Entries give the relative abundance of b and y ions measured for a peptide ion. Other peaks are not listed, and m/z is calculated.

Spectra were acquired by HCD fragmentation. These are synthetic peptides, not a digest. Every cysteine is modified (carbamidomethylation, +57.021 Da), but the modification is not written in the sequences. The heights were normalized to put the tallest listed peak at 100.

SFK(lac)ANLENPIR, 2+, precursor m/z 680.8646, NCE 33
175.119 = 19 <y1>; 235.108 = 8 <b2>; 288.203 = 4 <y2>;
385.256 = 20 <y3>; 435.224 = 38 <b3>; 499.299 = 24 <y4>;
506.261 = 3 <b4>; 563.814 = 3 <y9^2+>; 628.341 = 29 <y5>;
637.349 = 1 <y10^2+>; 733.388 = 3 <b6>; 741.425 = 19 <y6>;
855.468 = 62 <y7>; 926.505 = 100 <y8>; 1126.621 = 38 <y9>

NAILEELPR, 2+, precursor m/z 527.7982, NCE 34
175.119 = 23 <y1>; 186.087 = 43 <b2>; 272.172 = 16 <y2>;
299.171 = 36 <b3>; 385.256 = 15 <y3>; 514.298 = 23 <y4>;
643.341 = 49 <y5>; 756.425 = 100 <y6>; 869.509 = 45 <y7>;
940.546 = 2 <y8>

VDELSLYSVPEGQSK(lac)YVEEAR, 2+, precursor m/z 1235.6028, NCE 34
175.119 = 81 <y1>; 215.103 = 25 <b2>; 246.156 = 16 <y2>;
344.145 = 23 <b3>; 1464.697 = 100 <y12>; 1650.797 = 28 <y14>

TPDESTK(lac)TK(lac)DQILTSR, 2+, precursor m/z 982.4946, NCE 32
175.119 = 100 <y1>; 199.108 = 46 <b2>; 262.151 = 92 <y2>;
314.135 = 42 <b3>; 363.199 = 76 <y3>; 443.177 = 56 <b4>;
476.283 = 86 <y4>; 530.209 = 43 <b5>; 589.367 = 8 <y5>;
688.315 = 36 <b11^2+>; 717.425 = 40 <y6>; 831.373 = 3 <b7>;
832.452 = 32 <y7>; 883.444 = 12 <y14^2+>; 1032.568 = 75 <y8>;
1133.616 = 31 <y9>; 1333.732 = 20 <y10>; 1521.812 = 11 <y12>;
1765.881 = 14 <y14>